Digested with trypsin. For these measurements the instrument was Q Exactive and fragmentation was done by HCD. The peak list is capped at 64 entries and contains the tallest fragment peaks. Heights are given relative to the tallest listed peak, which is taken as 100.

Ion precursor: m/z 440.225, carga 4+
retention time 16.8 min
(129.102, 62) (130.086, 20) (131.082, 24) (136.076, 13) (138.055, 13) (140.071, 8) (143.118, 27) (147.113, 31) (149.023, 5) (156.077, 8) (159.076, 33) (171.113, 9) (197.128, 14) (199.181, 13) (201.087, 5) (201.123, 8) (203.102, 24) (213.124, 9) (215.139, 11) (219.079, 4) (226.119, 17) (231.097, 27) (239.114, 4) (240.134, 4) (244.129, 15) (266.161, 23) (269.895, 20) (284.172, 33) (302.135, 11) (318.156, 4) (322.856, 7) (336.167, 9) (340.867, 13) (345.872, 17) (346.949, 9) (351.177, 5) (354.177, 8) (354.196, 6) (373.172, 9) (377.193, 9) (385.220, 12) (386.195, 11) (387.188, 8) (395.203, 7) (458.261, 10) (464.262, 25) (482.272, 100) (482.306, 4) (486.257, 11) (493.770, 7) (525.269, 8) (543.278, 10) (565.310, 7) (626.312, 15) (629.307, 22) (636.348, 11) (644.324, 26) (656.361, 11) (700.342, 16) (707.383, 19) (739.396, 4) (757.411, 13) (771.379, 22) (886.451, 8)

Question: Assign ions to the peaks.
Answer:
y1: 147.11
y2: 284.17
y3: 385.22
y4: 482.27
y5: 629.31
y6: 700.34
y7: 771.38
y7++: 386.20
b2: 159.08
b4: 387.19
b6: 644.32
b7: 757.41
y1-H2O: 129.10
y1-NH3: 130.09
y2-H2O: 266.16
y4-H2O: 464.26
y5-CH4SO: 565.31
y6-CH4SO: 636.35
y7-CH4SO: 707.38
y7-CH4SO++: 354.20
y7-H2O++: 377.19
b6-H2O: 626.31
b7-H2O: 739.40
a2: 131.08
int. GL-CO: 143.12
int. GL: 171.11
int. IT-H2O: 197.13
int. EA: 201.09
int. TE-CO: 203.10
int. IT: 215.14
int. AM[+15.9949]: 219.08
int. TE: 231.10
int. TH: 239.11
int. DK: 244.13
int. TEA: 302.14
int. PTH-H2O: 318.16
int. PTH: 336.17
int. DKE: 373.17
int. LDKE: 486.26

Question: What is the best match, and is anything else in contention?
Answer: TGLDKEITEAAM[+15.9949]PTHK [near certain]

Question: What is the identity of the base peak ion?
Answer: m/z 482.272: y4, the last 4 residues (PTHK), charge 1+.